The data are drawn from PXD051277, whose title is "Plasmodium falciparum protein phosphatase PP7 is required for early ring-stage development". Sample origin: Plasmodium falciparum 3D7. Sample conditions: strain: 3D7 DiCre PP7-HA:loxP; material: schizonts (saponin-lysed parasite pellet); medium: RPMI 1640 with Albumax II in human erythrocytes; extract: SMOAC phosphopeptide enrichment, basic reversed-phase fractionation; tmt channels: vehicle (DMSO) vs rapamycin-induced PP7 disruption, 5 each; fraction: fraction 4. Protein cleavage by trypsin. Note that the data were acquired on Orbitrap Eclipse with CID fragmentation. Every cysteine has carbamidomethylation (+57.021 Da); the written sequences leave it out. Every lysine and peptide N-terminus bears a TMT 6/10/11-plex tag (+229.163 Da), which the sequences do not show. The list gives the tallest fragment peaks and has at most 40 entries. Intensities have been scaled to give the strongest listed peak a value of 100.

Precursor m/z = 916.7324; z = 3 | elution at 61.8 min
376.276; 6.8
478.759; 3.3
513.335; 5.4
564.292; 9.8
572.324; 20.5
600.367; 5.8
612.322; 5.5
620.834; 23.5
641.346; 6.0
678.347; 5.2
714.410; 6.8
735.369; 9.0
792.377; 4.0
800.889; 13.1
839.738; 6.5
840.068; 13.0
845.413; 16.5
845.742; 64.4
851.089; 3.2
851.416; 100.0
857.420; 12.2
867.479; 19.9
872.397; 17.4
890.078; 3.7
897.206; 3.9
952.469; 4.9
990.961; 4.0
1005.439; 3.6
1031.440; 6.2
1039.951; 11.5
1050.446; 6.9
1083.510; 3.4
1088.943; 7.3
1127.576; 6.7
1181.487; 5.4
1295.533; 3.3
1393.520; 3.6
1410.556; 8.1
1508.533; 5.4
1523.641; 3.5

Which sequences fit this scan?
NIDS[Phospho]NNT[Phospho]MNDLGNNQNSHK
Certainty: 0.99

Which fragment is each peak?
| m/z | ion |
|---|---|
| 376.276 | y_1 +K |
| 513.335 | y_2 +H |
| 600.367 | y_3 +S |
| 714.410 | y_4 +N |
| 478.759 | y_6²⁺ +NQ |
| 1127.576 | y_8 +GN |
| 564.292 | y_8²⁺ |
| 620.834 | y_9²⁺ +L |
| 678.347 | y_10²⁺ +D |
| 735.369 | y_11²⁺ +N |
| 800.889 | y_12²⁺ +M |
| 1005.439 | y_15²⁺ +NNT[Phospho] |
| 1088.943 | y_16²⁺ +S[Phospho] |
| 572.324 | b_3 +NID |
| 1508.533 | b_10 |
| 612.322 | y_9-NH3²⁺ |
| 792.377 | y_12-NH3²⁺ |
| 1039.951 | y_16-H3PO4²⁺ |
| 641.346 | b_4-H3PO4 |
| 1050.446 | b_7-H3PO4 |
| 1181.487 | b_8-H3PO4 |
| 1295.533 | b_9-H3PO4 |
| 1410.556 | b_10-H3PO4 |
| 1523.641 | b_11-H3PO4 |

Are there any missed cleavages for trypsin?
No site was missed.

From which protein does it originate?
non-specific serine/threonine protein kinase (PF3D7_0302100, O77306), residues 643 to 661.